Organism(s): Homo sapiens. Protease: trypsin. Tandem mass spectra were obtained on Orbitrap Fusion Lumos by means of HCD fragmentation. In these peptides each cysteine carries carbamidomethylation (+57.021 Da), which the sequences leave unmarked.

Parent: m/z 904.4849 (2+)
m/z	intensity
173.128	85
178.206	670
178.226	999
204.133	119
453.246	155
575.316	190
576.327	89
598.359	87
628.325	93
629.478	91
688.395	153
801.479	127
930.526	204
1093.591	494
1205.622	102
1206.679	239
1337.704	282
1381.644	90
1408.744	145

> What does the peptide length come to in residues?
16 amino acid residues.

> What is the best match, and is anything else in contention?
AGLGTAMLYELIEK[+114.0429]GK 99%

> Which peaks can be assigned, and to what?
204.133 y2, 453.246 b6-H2O, 575.316 y4, 688.395 y5, 801.479 y6, 930.526 y7, 1093.591 y8, 1206.679 y9, 1337.704 y10, 1408.744 y11

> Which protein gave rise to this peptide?
E3 ubiquitin-protein ligase RNF25 (RNF25, Q96BH1), residues 107 to 122.